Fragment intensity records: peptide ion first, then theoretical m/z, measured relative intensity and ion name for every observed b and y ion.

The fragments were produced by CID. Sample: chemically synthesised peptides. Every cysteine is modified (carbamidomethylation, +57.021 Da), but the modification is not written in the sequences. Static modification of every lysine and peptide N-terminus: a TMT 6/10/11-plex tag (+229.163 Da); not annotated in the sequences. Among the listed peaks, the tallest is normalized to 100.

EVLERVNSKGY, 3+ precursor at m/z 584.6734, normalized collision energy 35
182.08:2.0 = y1
239.10:1.0 = y2
359.21:5.0 = b1
399.22:1.0 = y5²⁺
428.76:10.0 = b5²⁺
448.76:15.0 = y6²⁺
458.28:9.0 = b2
478.29:2.0 = b6²⁺
526.81:21.0 = y7²⁺
535.31:3.0 = b7²⁺
571.37:12.0 = b3
596.36:4.0 = y3
647.87:5.0 = y9²⁺
683.39:7.0 = y4
697.40:20.0 = y10²⁺
700.41:11.0 = b4
785.97:3.0 = b10²⁺
797.44:100.0 = y5
896.50:5.0 = y6

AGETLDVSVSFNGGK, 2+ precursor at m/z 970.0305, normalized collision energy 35
301.21:7.0 = b1
358.23:5.0 = b2
376.28:8.0 = y1
433.30:6.0 = y2
487.27:19.0 = b3
490.32:13.0 = y3
562.32:3.0 = y9²⁺
588.32:14.0 = b4
604.36:12.0 = y4
701.40:11.0 = b5
751.43:15.0 = y5
791.42:1.0 = y13²⁺
816.43:100.0 = b6
819.93:30.0 = y14²⁺
838.46:52.0 = y6
915.50:32.0 = b7
937.53:31.0 = y7
1002.53:17.0 = b8
1024.56:41.0 = y8
1101.60:13.0 = b9
1123.63:61.0 = y9
1188.63:8.0 = b10
1238.66:21.0 = y10
1335.70:4.0 = b11
1351.74:9.0 = y11
1449.74:6.0 = b12
1452.79:12.0 = y12
1506.76:3.0 = b13
1563.79:6.0 = b14
1581.83:3.0 = y13
1638.85:10.0 = y14

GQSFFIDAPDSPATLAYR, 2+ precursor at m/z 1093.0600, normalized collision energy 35
409.22:1.0 = y3
415.25:4.0 = b2
502.28:5.0 = b3
522.30:1.0 = y4
623.35:1.0 = y5
649.35:11.0 = b4
694.39:1.0 = y6
768.89:2.0 = y14²⁺
791.44:6.0 = y7
796.42:18.0 = b5
878.47:80.0 = y8
885.94:3.0 = y16²⁺
909.50:14.0 = b6
993.50:4.0 = y9
1024.53:100.0 = b7
1095.57:3.0 = b8
1161.59:68.0 = y11
1276.62:12.0 = y12
1307.65:35.0 = b10
1389.70:6.0 = y13
1394.68:4.0 = b11
1536.77:6.0 = y14
1562.77:1.0 = b13
1683.84:2.0 = y15
1770.87:3.0 = y16

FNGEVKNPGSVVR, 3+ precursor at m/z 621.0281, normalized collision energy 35
175.12:3.9 = y1
230.65:19.7 = y4²⁺
274.19:2.6 = y2
373.26:2.6 = y3
377.24:9.2 = b1
460.29:2.6 = y4
491.28:9.2 = b2
517.31:3.9 = y5
543.34:14.5 = y8²⁺
548.30:5.3 = b3
567.34:50.0 = b6²⁺
592.87:67.1 = y9²⁺
614.36:17.1 = y6
624.36:13.2 = b7²⁺
657.39:5.3 = y10²⁺
672.89:3.9 = b8²⁺
677.35:34.2 = b4
685.90:18.4 = y11²⁺
701.40:13.2 = b9²⁺
728.40:14.5 = y7
742.92:44.7 = y12²⁺
744.91:59.2 = b10²⁺
776.41:11.8 = b5
794.45:72.4 = b11²⁺
843.98:100.0 = b12²⁺
1085.66:2.6 = y8

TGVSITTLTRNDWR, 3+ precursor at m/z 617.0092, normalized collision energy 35
361.20:52.2 = y2
487.31:1.1 = b3
574.34:2.2 = b4
630.38:1.1 = b10²⁺
687.42:2.2 = b5
744.91:100.0 = b12²⁺
837.95:2.2 = b13²⁺
847.42:4.4 = y6

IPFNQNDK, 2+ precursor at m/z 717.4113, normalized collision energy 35
343.25:36.0 = b1
376.28:25.0 = y1
491.30:3.0 = y2
497.76:1.0 = y6²⁺
546.29:17.0 = y7²⁺
587.38:2.0 = b3
605.35:5.0 = y3
701.42:5.0 = b4
733.40:5.0 = y4
829.48:2.0 = b5
847.45:6.0 = y5
943.52:1.0 = b6
994.52:2.0 = y6
1058.55:21.0 = b7
1091.57:100.0 = y7

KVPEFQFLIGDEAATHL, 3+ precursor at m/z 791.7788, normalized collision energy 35
269.16:4.8 = y2
294.22:3.6 = b1²⁺
343.75:2.4 = b2²⁺
370.21:1.2 = y3
441.25:2.4 = y4
456.80:6.0 = b4²⁺
512.28:2.4 = y5
530.33:4.8 = b5²⁺
587.43:6.0 = b1
593.81:1.2 = y11²⁺
594.36:16.9 = b6²⁺
641.33:4.8 = y6
657.84:12.0 = y12²⁺
667.90:30.1 = b7²⁺
686.50:61.4 = b2
724.44:100.0 = b8²⁺
731.37:3.6 = y13²⁺
756.35:8.4 = y7
780.98:18.1 = b9²⁺
783.55:1.2 = b3
795.89:2.4 = y14²⁺
809.49:8.4 = b10²⁺
813.37:9.6 = y8
844.42:12.0 = y15²⁺
867.01:26.5 = b11²⁺
893.95:2.4 = y16²⁺
912.59:3.6 = b4
926.46:7.2 = y9
931.53:16.9 = b12²⁺
967.05:16.9 = b13²⁺
1002.56:20.5 = b14²⁺
1039.54:4.8 = y10
1053.09:19.3 = b15²⁺
1059.66:3.6 = b5
1121.62:12.0 = b16²⁺
1186.61:2.4 = y11
1187.72:2.4 = b6
1334.79:1.2 = b7
1447.87:1.2 = b8

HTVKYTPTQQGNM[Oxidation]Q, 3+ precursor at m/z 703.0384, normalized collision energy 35
284.18:2.5 = b3²⁺
294.11:11.3 = y2
367.23:5.0 = b1
408.15:5.0 = y3
462.81:13.8 = b4²⁺
465.18:5.0 = y4
468.28:3.8 = b2
544.34:26.3 = b5²⁺
567.35:11.3 = b3
593.23:13.8 = y5
594.86:100.0 = b6²⁺
643.39:13.8 = b7²⁺
721.29:5.0 = y6
757.94:35.0 = b9²⁺
770.89:2.5 = y11²⁺
820.42:1.3 = y12²⁺
822.34:91.3 = y7
850.48:30.0 = b11²⁺
870.94:27.5 = y13²⁺
907.50:97.5 = b12²⁺
919.39:20.0 = y8
924.60:3.8 = b4
981.02:52.5 = b13²⁺
1020.44:2.5 = y9
1188.71:2.5 = b6

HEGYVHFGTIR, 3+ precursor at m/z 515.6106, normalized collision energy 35
175.12:6.0 = y1
248.64:4.0 = b2²⁺
277.15:3.0 = b3²⁺
288.20:1.0 = y2
358.68:11.0 = b4²⁺
365.70:100.0 = y6²⁺
367.23:1.0 = b1
389.25:2.0 = y3
408.22:7.0 = b5²⁺
415.24:6.0 = y7²⁺
446.27:41.0 = y4
476.75:58.0 = b6²⁺
496.27:15.0 = b2
525.28:9.0 = y9²⁺
553.29:9.0 = b3
578.79:2.0 = b8²⁺
589.80:3.0 = y10²⁺
593.34:74.0 = y5
629.31:4.0 = b9²⁺
685.86:9.0 = b10²⁺
716.36:22.0 = b4
730.40:34.0 = y6
815.42:52.0 = b5
829.47:4.0 = y7

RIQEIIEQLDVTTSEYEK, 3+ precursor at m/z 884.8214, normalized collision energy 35
376.28:12.0 = y1
378.73:2.0 = b4²⁺
435.27:2.0 = b5²⁺
442.73:2.0 = y5²⁺
491.82:3.0 = b6²⁺
505.32:9.0 = y2
556.34:10.0 = b7²⁺
620.37:20.0 = b8²⁺
627.41:1.0 = b3
668.38:24.0 = y3
676.91:12.0 = b9²⁺
707.37:1.0 = y10²⁺
734.42:100.0 = b10²⁺
756.46:4.0 = b4
771.40:2.0 = y11²⁺
783.96:33.0 = b11²⁺
797.42:12.0 = y4
834.48:22.0 = b12²⁺
835.92:7.0 = y12²⁺
869.54:1.0 = b5
928.52:5.0 = b14²⁺
982.62:5.0 = b6
985.50:20.0 = y6
993.04:16.0 = b15²⁺
1074.57:11.0 = b16²⁺
1086.55:23.0 = y7
1111.67:5.0 = b7
1139.09:12.0 = b17²⁺
1185.62:10.0 = y8
1239.73:4.0 = b8
1300.65:6.0 = y9
1352.81:1.0 = b9
1413.73:1.0 = y10
1467.84:3.0 = b10
1566.91:2.0 = b11

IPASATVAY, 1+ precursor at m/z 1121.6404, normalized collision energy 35
343.25:12.0 = b1
440.31:1.0 = b2
511.34:7.0 = b3
598.38:19.0 = b4
669.41:20.0 = b5
770.46:48.0 = b6
779.39:38.0 = y8
869.53:88.0 = b7
940.57:100.0 = b8

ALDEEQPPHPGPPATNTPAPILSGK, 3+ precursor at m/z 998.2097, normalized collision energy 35
301.21:2.0 = b1
376.28:2.0 = y1
414.29:2.0 = b2
433.30:4.0 = y2
520.33:7.0 = y3
529.32:23.0 = b3
623.82:8.0 = b9²⁺
633.41:7.0 = y4
658.36:6.0 = b4
672.34:1.0 = b10²⁺
700.85:6.0 = b11²⁺
746.50:1.0 = y5
749.38:3.0 = b12²⁺
787.40:18.0 = b5
796.96:42.0 = y14²⁺
797.91:7.0 = b13²⁺
825.47:5.0 = y15²⁺
833.43:4.0 = b14²⁺
843.55:19.0 = y6
874.00:100.0 = y16²⁺
883.95:2.0 = b15²⁺
914.59:4.0 = y7
915.46:44.0 = b6
940.97:10.0 = b16²⁺
942.53:7.0 = y17²⁺
1011.64:23.0 = y8
1012.51:18.0 = b7
1040.02:28.0 = b18²⁺
1075.54:12.0 = b19²⁺
1103.61:2.0 = y20²⁺
1109.57:1.0 = b8
1112.69:8.0 = y9
1168.13:4.0 = y21²⁺
1180.61:5.0 = b21²⁺
1226.73:6.0 = y10
1232.66:25.0 = y22²⁺
1237.15:4.0 = b22²⁺
1246.63:49.0 = b9
1280.67:3.0 = b23²⁺
1290.17:4.0 = y23²⁺
1309.18:1.0 = b24²⁺
1327.78:5.0 = y11
1346.71:2.0 = y24²⁺
1398.82:1.0 = y12
1400.70:7.0 = b11
1495.87:4.0 = y13
1592.92:5.0 = y14
1594.81:1.0 = b13
1649.94:2.0 = y15
1747.00:7.0 = y16